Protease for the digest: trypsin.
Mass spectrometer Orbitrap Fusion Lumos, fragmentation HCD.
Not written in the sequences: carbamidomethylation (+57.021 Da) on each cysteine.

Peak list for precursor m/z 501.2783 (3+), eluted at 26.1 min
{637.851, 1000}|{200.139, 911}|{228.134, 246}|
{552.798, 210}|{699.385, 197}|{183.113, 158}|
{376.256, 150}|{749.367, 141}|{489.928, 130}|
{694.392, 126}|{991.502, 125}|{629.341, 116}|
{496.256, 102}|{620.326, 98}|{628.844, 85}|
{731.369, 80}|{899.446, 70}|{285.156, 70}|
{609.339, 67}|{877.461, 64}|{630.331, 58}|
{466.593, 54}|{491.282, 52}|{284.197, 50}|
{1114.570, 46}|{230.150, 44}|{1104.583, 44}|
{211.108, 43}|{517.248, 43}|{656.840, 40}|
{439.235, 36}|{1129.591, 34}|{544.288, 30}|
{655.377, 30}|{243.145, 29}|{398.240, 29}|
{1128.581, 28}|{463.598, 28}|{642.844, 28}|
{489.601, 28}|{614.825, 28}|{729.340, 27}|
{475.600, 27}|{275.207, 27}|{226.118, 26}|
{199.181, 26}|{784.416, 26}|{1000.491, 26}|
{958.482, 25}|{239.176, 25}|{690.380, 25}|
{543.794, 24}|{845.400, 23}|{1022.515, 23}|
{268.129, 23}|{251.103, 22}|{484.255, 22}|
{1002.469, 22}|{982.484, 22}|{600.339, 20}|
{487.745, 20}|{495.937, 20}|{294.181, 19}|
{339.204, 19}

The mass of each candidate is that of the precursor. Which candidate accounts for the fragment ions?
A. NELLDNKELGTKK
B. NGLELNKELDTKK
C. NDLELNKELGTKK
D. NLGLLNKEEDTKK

Candidate D: NLGLLNKEEDTKK.

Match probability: 0.99
Matched peaks:
mz,ion
637.85,y11++
200.14,a2
228.13,b2
552.80,y9++
376.26,y3
749.37,y6
694.39,y12++
991.50,y8
629.34,y11-NH3++
496.26,y8++
620.33,y5
628.84,y11-H2O++
285.16,b3
609.34,y10++
877.46,y7
491.28,y4
284.20,int(LGL)
230.15,int(TK)
1104.58,y9
211.11,b2-NH3
439.24,y7++
544.29,y9-NH3++
243.15,int(NK)
398.24,b4
275.21,y2
543.79,y9-H2O++
268.13,b3-NH3
600.34,y10-H2O++
487.75,y8-NH3++